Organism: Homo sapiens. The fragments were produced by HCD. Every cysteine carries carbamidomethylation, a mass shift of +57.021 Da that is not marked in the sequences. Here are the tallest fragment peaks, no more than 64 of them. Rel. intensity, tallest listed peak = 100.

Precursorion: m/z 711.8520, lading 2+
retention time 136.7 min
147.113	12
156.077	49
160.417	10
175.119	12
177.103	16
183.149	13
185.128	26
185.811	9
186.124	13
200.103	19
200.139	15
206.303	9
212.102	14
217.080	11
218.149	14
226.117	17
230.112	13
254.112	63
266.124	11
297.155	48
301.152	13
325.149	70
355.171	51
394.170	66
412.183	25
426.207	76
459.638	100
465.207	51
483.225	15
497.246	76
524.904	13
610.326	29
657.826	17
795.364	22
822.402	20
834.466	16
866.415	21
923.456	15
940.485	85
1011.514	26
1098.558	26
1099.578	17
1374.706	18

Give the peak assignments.
  156.077 y1
  185.128 internal IA
  200.103 internal AQ
  212.102 internal TQ-H2O
  226.117 a3
  230.112 internal TQ
  254.112 b3
  266.124 y2-H2O
  297.155 a4
  301.152 internal ATQ
  325.149 b4
  355.171 y3
  394.170 b5-H2O
  412.183 b5
  426.207 y4
  465.207 b6-H2O
  483.225 b6
  497.246 y5
  610.326 y6
  795.364 b9-H2O
  822.402 y8-NH3
  923.456 y9-NH3
  940.485 y9
  1011.514 y10
  1098.558 y11

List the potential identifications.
{"(-17.03)-QAAASATQTIAAAQH": "confident, 99%"}